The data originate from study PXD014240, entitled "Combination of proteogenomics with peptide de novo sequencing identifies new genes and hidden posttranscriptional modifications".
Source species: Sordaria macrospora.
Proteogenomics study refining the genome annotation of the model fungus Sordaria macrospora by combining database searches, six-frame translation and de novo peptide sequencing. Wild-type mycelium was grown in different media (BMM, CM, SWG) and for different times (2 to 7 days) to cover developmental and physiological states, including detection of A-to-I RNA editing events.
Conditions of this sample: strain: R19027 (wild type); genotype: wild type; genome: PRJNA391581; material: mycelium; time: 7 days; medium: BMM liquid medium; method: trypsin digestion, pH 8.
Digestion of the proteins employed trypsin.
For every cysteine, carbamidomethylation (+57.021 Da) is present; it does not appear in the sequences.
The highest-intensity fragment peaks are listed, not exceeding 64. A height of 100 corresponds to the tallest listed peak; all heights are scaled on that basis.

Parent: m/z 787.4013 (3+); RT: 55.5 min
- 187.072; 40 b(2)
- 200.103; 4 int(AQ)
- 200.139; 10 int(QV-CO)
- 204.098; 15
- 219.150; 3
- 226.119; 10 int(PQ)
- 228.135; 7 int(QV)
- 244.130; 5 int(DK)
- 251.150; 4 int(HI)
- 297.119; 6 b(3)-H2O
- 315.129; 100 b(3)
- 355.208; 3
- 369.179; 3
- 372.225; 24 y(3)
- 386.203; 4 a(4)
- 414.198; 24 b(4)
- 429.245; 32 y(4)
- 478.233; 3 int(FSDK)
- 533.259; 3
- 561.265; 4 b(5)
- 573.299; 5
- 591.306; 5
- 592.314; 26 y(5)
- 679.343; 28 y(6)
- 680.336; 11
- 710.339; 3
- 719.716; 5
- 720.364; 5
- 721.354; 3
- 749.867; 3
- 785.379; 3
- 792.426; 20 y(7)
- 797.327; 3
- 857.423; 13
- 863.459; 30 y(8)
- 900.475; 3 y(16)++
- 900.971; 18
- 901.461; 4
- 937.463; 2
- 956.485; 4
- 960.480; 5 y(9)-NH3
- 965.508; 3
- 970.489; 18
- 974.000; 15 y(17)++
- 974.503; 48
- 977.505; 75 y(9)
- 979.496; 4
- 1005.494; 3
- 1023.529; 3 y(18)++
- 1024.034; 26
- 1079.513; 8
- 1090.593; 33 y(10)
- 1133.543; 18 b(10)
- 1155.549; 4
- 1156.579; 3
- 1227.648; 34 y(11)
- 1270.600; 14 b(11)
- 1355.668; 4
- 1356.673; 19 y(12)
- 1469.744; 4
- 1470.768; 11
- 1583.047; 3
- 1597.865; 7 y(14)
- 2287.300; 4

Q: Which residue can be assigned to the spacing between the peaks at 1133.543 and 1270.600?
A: The gap is 137.057, which matches histidine (H), residue mass 137.059.

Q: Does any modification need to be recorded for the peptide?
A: No.

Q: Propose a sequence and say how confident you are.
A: {"DAQVFSDKLEHINALSYGPQK": 0.99}

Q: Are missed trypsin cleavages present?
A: missed=1; after K8.